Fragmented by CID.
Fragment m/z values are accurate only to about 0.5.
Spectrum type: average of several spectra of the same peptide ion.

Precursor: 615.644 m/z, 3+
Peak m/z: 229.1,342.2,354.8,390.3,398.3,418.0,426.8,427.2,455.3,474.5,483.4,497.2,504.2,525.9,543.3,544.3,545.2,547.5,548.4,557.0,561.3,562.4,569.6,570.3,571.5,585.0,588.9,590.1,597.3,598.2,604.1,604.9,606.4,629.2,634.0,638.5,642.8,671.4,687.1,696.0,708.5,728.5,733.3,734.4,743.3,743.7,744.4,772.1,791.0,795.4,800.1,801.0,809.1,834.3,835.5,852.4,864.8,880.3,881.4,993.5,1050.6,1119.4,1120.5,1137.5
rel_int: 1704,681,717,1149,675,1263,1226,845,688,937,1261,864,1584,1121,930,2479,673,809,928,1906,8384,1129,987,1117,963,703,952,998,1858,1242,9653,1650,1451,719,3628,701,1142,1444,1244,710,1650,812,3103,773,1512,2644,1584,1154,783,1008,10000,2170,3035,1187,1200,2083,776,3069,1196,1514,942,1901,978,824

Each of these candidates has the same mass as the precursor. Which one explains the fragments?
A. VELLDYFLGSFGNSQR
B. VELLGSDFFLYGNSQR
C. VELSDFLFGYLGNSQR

A. Series b and y, matched ions: 23 for A, 8 for B and 8 for C.

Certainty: 0.99
Matched peaks: 800.1 -> y14-H2O++ | 561.3 -> y5+ | 634.0 -> b11-H2O++ | 733.3 -> b6+ | 880.3 -> b7+ | 809.1 -> y14++ | 852.4 -> y8+ | 557.0 -> y10++ | 229.1 -> b2+ | 504.2 -> y4+ | 993.5 -> b8+ | 671.4 -> b12++ | 483.4 -> y9++ | 426.8 -> y8++ | 881.4 -> b7+ 13C | 772.1 -> b14++ | 390.3 -> y3+ | 642.8 -> b11++ | 562.4 -> y5+ 13C | 525.9 -> b9++ | 570.3 -> b5+ | 795.4 -> y7+ | 569.6 -> b10++ | 1050.6 -> b9+ | 497.2 -> b8++ | 1137.5 -> b10+ | 728.5 -> b13++ | 734.4 -> b6+ 13C | 629.2 -> y11-H2O++ | 354.8 -> y6++ | 696.0 -> y12++ | 638.5 -> y11++ | 455.3 -> b4+ | 342.2 -> b3+ | 398.3 -> y7++